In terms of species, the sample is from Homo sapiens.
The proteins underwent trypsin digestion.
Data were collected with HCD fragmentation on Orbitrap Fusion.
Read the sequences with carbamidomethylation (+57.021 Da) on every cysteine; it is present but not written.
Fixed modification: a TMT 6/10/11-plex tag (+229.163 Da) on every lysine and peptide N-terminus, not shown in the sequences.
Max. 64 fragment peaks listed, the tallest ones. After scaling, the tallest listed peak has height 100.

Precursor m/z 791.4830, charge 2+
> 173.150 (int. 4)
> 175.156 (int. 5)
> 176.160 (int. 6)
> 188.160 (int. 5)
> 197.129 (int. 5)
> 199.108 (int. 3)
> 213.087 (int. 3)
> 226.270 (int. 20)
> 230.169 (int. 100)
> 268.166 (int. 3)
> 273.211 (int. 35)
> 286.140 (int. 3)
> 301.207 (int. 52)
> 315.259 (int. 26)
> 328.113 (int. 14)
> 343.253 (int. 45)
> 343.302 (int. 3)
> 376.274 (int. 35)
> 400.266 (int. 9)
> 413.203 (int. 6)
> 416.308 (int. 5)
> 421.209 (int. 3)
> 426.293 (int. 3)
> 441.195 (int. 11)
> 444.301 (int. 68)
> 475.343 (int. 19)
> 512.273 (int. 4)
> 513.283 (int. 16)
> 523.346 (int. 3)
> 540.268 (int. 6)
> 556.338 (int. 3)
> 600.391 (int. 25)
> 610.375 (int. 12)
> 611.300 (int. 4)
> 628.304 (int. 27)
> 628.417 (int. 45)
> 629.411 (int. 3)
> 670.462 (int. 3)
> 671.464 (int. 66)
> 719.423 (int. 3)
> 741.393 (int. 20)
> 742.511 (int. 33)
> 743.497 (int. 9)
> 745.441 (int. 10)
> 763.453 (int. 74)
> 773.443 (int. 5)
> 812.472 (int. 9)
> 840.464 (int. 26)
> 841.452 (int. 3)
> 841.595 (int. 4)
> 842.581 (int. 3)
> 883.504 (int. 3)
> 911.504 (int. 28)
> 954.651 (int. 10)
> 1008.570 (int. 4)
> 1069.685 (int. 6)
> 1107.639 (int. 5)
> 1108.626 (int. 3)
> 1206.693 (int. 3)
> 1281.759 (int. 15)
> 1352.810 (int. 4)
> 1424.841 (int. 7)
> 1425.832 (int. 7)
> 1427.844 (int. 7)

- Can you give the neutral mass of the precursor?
  The expression (m/z − 1.00728) × 2 evaluates to 1580.951 Da.

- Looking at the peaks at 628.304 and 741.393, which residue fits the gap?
  The observed gap, 113.089, agrees with the residue mass of leucine or isoleucine (L/I), 113.084.

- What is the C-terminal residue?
  Lysine (K)

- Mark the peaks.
  * 376.274 = y1
* 475.343 = y2
* 671.464 = y4
* 742.511 = y5
* 954.651 = y7
* 1069.685 = y8
* 1281.759 = y10
* 301.207 = b1
* 513.283 = b3
* 628.304 = b4
* 741.393 = b5
* 840.464 = b6
* 911.504 = b7
* 1107.639 = b9
* 1206.693 = b10
* 273.211 = a1
* 812.472 = a6
* 883.504 = a7
* 268.166 = internal-VAP
* 328.113 = internal-PDD
* 441.195 = internal-PDDL
* 540.268 = internal-PDDLV
* 611.300 = internal-PDDLVA
* 230.169 = intact tag

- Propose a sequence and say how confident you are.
  1. APDDLVAPVVK - 99%

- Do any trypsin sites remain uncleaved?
  The peptide contains none.